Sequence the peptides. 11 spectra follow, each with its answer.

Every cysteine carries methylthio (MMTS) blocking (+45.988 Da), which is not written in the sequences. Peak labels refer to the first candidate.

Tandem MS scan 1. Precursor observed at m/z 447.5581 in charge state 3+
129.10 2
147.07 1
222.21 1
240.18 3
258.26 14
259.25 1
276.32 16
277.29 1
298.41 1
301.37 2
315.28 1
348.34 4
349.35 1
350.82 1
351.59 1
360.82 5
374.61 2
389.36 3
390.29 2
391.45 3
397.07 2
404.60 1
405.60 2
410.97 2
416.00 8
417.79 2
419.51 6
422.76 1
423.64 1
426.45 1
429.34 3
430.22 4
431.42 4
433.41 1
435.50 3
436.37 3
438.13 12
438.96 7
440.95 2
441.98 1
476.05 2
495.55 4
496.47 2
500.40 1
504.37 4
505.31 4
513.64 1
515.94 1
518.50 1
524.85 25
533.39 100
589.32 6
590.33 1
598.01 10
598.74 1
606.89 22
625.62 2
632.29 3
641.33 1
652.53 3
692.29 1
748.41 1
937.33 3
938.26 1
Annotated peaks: 276.32 -> y2 +EK, 504.37 -> y4 +ID, 606.89 -> y9^2, 419.51 -> b6^2, 476.05 -> b7^2 +I, 533.39 -> b8^2 +D, 258.26 -> y2-18, 598.01 -> b9^2 or y9-18^2
Shortlist:
1) KWQQEHIDEK: 99%
Monoisotopic mass: 1339.6521 Da
Error: +0.3 ppm
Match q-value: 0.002
Protein match: La protein (BEMITA_LOCUS8492, A0A9P0F5E0)
Measured neutral mass: 1339.652 Da

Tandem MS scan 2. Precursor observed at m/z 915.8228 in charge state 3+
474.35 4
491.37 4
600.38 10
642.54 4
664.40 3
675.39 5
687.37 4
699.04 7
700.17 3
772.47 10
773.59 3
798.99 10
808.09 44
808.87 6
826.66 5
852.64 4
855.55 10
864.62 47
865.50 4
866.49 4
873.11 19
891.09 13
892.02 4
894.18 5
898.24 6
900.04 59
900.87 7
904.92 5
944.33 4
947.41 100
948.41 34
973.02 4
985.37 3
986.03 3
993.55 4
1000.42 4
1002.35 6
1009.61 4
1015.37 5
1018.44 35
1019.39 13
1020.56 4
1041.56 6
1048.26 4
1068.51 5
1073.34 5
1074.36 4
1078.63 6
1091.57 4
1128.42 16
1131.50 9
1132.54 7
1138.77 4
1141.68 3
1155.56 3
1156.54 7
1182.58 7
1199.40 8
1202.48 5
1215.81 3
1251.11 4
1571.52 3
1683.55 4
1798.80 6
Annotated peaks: 947.41 -> y8, 1018.44 -> y9 +A, 1131.50 -> y10 +L, 1202.48 -> y11 +A, 600.38 -> b6, 687.37 -> b7 +S, 1182.58 -> b11, 772.47 -> b14^2 +TME, 808.09 -> b15^2 +A, 864.62 -> b16^2 +L, 1798.80 -> b17 +A, 900.04 -> b17^2, 1078.63 -> b20^2 +PFI, 1128.42 -> b21^2 +V, 1000.42 -> y9-18, 798.99 -> b15-18^2, 855.55 -> b16-18^2, 891.09 -> b17-18^2, 1019.39 -> y9 iso1, 1132.54 -> y10 iso1
Shortlist:
1) NLGTTISPWIVTMEALAPFIVENTK: 90%
Monoisotopic mass: 2744.4459 Da
Error: +0.2 ppm
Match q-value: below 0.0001
Protein match: Fumarylacetoacetase (BEMITA_LOCUS13909, A0A9P0AJ71)
Measured neutral mass: 2744.447 Da

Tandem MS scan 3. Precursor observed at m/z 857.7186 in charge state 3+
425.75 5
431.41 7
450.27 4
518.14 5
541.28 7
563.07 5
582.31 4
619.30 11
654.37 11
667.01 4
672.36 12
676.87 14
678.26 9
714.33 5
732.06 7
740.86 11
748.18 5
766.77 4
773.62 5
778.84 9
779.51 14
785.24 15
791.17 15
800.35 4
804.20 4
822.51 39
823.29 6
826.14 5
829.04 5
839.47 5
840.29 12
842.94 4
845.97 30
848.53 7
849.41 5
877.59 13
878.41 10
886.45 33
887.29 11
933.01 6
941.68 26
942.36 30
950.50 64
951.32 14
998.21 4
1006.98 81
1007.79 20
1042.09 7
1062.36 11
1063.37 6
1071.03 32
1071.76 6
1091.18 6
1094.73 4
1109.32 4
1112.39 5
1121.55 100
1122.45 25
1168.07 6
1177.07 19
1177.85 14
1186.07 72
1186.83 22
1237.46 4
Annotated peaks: 678.26 -> y6, 425.75 -> y8^2 +GD, 1237.46 -> y12, 619.30 -> y12^2, 676.87 -> y13^2 +D, 740.86 -> y14^2 +Q, 822.51 -> y15^2 +Y, 886.45 -> y16^2 +Q, 950.50 -> y17^2 +Q, 1006.98 -> y18^2 +L, 1071.03 -> y19^2 +Q, 1121.55 -> y20^2 +T, 1186.07 -> y21^2 +E, 791.17 -> y21^3, 431.41 -> b4, 672.36 -> b6 +QL, 800.35 -> b7 +Q, 877.59 -> y16-18^2, 1177.07 -> y21-18^2, 541.28 -> b5-18, 654.37 -> b6-18
Shortlist:
1) SLETQLQQYQDGSQDGDSDSNKK: 99%
Monoisotopic mass: 2570.1368 Da
Error: -1.1 ppm
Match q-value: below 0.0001
Protein match: Ribosome-binding protein 1 (BEMITA_LOCUS13219, A0A9P0F936)
Measured neutral mass: 2570.134 Da

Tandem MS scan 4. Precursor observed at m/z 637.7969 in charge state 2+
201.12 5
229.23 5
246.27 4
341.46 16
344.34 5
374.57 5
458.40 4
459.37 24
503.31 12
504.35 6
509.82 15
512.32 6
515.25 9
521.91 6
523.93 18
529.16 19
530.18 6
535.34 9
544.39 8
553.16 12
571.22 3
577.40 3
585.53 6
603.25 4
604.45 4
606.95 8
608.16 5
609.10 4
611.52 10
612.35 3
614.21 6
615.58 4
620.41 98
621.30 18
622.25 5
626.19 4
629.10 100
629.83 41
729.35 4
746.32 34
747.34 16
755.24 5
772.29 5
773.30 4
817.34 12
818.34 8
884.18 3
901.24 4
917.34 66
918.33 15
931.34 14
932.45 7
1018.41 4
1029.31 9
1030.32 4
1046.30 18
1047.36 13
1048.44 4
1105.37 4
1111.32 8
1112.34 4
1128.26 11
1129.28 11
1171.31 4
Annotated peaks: 503.31 -> y4, 746.32 -> y6 +NE, 817.34 -> y7 +A, 931.34 -> y8 +N, 1046.30 -> y9 +D, 523.93 -> y9^2, 529.16 -> b5, 772.29 -> b7 +NE, 901.24 -> b8 +E, 1029.31 -> b9 +Q, 1128.26 -> b10 +V, 614.21 -> y5-18, 729.35 -> y6-17, 626.19 -> b6-17, 755.24 -> b7-17, 884.18 -> b8-17, 1111.32 -> b10-17, 201.12 -> a2, 629.10 -> precursor-18^2, 530.18 -> b5 iso1, 747.34 -> y6 iso1, 818.34 -> y7 iso1, 932.45 -> y8 iso1, 1030.32 -> b9 iso1, 1047.36 -> y9 iso1, 1112.34 -> b10-17 iso1
Shortlist:
1) DLDNANEEQVK: 99%
Monoisotopic mass: 1273.5786 Da
Error: +0.5 ppm
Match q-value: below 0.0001
Protein match: Troponin I (BEMITA_LOCUS4324, A0A9P0CE93)
Measured neutral mass: 1273.579 Da

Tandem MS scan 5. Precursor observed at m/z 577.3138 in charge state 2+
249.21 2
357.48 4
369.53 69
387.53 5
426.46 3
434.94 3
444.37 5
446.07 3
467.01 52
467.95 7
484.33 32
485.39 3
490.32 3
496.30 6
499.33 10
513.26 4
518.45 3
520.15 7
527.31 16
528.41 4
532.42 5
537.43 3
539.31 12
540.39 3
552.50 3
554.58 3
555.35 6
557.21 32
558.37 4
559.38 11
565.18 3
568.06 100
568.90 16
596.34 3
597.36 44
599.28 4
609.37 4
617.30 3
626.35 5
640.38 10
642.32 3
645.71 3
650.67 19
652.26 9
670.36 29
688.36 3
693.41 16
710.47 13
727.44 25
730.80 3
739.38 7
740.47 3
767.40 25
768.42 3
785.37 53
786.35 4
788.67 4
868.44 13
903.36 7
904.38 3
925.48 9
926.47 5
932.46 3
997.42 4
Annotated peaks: 484.33 -> y4, 597.36 -> y5 +I, 710.47 -> y6 +I, 767.40 -> y7 +G, 868.44 -> y8 +T, 997.42 -> y9 +E, 499.33 -> y9^2, 557.21 -> b6, 670.36 -> b7 +I, 785.37 -> b8 +D, 693.41 -> y6-17, 539.31 -> b6-18, 652.26 -> b7-18, 568.06 -> precursor-18^2, 485.39 -> y4 iso1, 540.39 -> b6-18 iso1, 558.37 -> b6 iso1, 768.42 -> y7 iso1, 786.35 -> b8 iso1
Shortlist:
1) GVETGIIDPPR: 99%
Monoisotopic mass: 1152.6139 Da
Error: -0.7 ppm
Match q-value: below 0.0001
Protein match: dihydropyrimidinase (BEMITA_LOCUS10538, A0A9P0AHJ5)
Measured neutral mass: 1152.613 Da

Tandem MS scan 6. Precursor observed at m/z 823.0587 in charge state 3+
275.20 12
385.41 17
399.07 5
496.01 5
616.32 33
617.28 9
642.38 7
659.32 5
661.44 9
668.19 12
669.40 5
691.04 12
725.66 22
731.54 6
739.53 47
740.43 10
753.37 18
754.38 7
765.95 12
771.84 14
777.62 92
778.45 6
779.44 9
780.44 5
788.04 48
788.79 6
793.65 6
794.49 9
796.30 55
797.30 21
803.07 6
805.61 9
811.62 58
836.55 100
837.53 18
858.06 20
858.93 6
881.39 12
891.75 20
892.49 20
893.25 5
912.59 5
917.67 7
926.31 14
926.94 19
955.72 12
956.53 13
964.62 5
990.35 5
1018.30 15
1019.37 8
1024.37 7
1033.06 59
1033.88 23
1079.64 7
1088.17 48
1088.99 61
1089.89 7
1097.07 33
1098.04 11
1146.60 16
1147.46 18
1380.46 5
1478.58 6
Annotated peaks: 616.32 -> y5, 753.37 -> y6 +H, 881.39 -> y7 +Q, 1146.60 -> y9 +QH, 642.38 -> y10^2 +H, 1380.46 -> y11 +P, 691.04 -> y11^2, 739.53 -> y12^2 +P, 788.04 -> y13^2 +P, 836.55 -> y14^2 +P, 964.62 -> y16^2 +QQ, 1033.06 -> y17^2 +H, 1097.07 -> y18^2 +Q, 777.62 -> y19^3 +H, 275.20 -> b2 +HH, 668.19 -> b5 +QHQ, 796.30 -> b6 +Q, 990.35 -> b8 +PP, 496.01 -> b8^2, 661.44 -> b11^2 +PPH, 725.66 -> b12^2 +Q, 858.06 -> b14^2 +HQ, 926.31 -> b15^2 +H, 1147.46 -> b19^2, 955.72 -> y16-18^2, 1088.17 -> y18-18^2, 917.67 -> b15-18^2, 1018.30 -> y8 or b17^2, 617.28 -> y5 iso1, 754.38 -> y6 iso1, 797.30 -> b6 iso1
Shortlist:
1) HHQHQQPPPPHQHQHPSQER: 99%
Monoisotopic mass: 2466.1551 Da
Error: -0.3 ppm
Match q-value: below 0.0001
Protein match: LsmAD domain-containing protein (BEMITA_LOCUS7116, A0A9P0CEA7)
Measured neutral mass: 2466.154 Da

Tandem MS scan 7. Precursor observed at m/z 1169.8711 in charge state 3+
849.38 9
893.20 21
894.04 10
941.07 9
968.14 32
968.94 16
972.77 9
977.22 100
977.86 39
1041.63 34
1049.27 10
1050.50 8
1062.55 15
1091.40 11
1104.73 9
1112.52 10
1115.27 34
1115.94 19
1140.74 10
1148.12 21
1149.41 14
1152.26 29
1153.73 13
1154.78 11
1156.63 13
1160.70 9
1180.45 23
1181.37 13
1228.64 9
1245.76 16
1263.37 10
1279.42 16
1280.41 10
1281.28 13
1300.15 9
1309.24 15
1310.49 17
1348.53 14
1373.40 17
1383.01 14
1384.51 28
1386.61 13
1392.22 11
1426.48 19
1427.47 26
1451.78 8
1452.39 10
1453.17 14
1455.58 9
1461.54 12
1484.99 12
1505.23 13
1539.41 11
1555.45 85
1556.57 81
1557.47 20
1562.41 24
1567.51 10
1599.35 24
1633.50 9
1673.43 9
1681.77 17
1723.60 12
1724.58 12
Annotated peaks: 1180.45 -> y12, 1384.51 -> y14 +GF, 1455.58 -> y15 +A, 849.38 -> y17^2 +QN, 977.22 -> y20^2 +PAS, 1041.63 -> y21^2 +E, 1115.27 -> y22^2 +F, 1245.76 -> y24^2 +FN, 1484.99 -> y28^2, 1279.42 -> b11, 1426.48 -> b12 +F, 1555.45 -> b13 +E, 1723.60 -> b15 +PA, 1062.55 -> b19^2, 1091.40 -> b20^2 +G, 1461.54 -> b27^2, 1310.49 -> y13-17 or y25^2, 1181.37 -> y12 iso1, 1280.41 -> b11 iso1, 1556.57 -> b13 iso1, 1724.58 -> b15 iso1
Shortlist:
1) VVLNNGEYEFNFEPASQNAGFSNSFSASNPAAK: 90%
Monoisotopic mass: 3506.6015 Da
Error: -2.9 ppm
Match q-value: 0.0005
Measured neutral mass: 3506.591 Da

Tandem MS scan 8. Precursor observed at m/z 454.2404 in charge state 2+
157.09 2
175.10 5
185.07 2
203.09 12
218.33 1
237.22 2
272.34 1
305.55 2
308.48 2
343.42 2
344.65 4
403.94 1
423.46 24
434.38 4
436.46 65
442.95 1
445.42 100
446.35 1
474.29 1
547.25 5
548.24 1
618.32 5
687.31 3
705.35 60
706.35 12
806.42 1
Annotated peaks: 434.38 -> y4, 547.25 -> y5 +L, 618.32 -> y6 +A, 705.35 -> y7 +S, 203.09 -> b2 +TT, 474.29 -> b5 +SAL, 687.31 -> y7-18, 185.07 -> b2-18, 175.10 -> a2, 445.42 -> precursor-18^2, 548.24 -> y5 iso1, 706.35 -> y7 iso1
Shortlist:
1) TTSALESAK: 99%
Monoisotopic mass: 906.4658 Da
Error: +0.5 ppm
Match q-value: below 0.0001
Protein match: Uncharacterized protein (BEMITA_LOCUS3668, A0A9P0A4H1)
Measured neutral mass: 906.466 Da

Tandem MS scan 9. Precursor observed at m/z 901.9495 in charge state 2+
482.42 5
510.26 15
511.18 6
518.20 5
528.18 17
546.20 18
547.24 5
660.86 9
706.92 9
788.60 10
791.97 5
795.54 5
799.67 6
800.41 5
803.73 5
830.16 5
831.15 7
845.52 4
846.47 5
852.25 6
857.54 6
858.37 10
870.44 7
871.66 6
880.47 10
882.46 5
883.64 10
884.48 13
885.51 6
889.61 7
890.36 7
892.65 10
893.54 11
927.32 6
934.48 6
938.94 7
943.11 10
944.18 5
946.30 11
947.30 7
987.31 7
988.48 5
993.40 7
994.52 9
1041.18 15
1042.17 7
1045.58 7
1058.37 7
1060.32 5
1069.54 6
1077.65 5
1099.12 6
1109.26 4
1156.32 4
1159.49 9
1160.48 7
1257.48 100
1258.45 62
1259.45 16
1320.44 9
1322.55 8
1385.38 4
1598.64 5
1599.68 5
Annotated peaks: 946.30 -> y8, 858.37 -> y17^2, 518.20 -> a7, 528.18 -> y4-18 or b7-18, 546.20 -> y4 or b7, 1257.48 -> y11 or b14, 892.65 -> precursor-18^2, 947.30 -> y8 iso1
Shortlist:
1) SSGGSGIPTIDADVWVNK: 90%
Monoisotopic mass: 1801.8846 Da
Error: -0.1 ppm
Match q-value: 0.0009
Protein match: Calponin-homology (CH) domain-containing protein (BEMITA_LOCUS11380, A0A9P0CGX5)
Measured neutral mass: 1801.884 Da

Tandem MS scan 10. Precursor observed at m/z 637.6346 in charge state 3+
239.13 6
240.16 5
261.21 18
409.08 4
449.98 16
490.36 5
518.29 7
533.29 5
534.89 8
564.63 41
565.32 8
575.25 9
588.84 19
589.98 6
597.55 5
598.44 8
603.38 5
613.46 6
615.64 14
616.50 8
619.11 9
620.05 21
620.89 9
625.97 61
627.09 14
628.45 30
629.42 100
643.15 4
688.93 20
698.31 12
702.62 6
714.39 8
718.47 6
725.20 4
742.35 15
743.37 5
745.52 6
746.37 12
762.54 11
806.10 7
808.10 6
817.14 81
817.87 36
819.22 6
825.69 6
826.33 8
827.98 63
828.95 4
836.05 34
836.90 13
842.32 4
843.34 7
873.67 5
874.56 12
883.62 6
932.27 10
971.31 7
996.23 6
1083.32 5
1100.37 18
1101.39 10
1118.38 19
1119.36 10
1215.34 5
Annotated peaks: 261.21 -> y2 +NK, 490.36 -> y4 +ND, 698.31 -> y6 +AH, 588.84 -> y10^2, 688.93 -> y12^2 +SI, 746.37 -> y13^2 +D, 827.98 -> y14^2 +Y, 1100.37 -> b9, 239.13 -> b2-18, 817.14 -> b14-18^2, 449.98 -> y8^2 or b7^2, 1101.39 -> b9 iso1
Shortlist:
1) QKYDSIYDSLAHNDNK: 99%
Monoisotopic mass: 1909.8806 Da
Error: +0.7 ppm
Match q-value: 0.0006
Protein match: EH domain-containing protein 1 (BEMITA_LOCUS9251, A0A9P0F625)
Measured neutral mass: 1909.882 Da

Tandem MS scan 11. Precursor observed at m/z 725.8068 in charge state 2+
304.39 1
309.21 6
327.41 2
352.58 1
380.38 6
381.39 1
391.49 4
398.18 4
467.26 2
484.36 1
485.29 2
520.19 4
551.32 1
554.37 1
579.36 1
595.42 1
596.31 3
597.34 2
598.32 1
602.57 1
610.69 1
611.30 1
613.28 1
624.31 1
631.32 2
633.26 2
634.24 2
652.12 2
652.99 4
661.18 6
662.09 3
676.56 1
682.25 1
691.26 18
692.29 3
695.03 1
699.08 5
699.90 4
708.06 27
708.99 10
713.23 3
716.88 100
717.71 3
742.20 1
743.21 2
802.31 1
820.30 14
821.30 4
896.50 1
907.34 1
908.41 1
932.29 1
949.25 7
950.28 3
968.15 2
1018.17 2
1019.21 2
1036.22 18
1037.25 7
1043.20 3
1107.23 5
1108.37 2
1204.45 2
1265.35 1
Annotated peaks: 520.19 -> y4, 634.24 -> y5 +N, 691.26 -> y6 +G, 820.30 -> y7 +E, 949.25 -> y8 +E, 1036.22 -> y9 +S, 1107.23 -> y10 +A, 398.18 -> b5-17, 485.29 -> b6-17, 743.21 -> b8-17, 716.88 -> precursor-18^2, 692.29 -> y6 iso1, 821.30 -> y7 iso1, 950.28 -> y8 iso1, 1037.25 -> y9 iso1, 1108.37 -> y10 iso1
Shortlist:
1) QGGTASEEGNESER: 99%
Monoisotopic mass: 1449.5968 Da
Error: +1.6 ppm
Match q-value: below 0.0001
Protein match: Fibronectin type-III domain-containing protein (BEMITA_LOCUS4345, A0A9P0A811)
Measured neutral mass: 1449.599 Da

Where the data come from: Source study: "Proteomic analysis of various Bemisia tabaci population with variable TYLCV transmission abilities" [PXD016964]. Organism(s): Bemisia tabaci. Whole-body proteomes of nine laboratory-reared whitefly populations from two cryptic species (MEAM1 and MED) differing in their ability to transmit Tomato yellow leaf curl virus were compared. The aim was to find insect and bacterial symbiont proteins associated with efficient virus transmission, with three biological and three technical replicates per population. The sample: material: whole adult insects; medium: cotton seedlings. Protease for the digest: trypsin. Spectra from LTQ Orbitrap Velos. Fragment masses are of low resolution, good to about 0.5 m/z.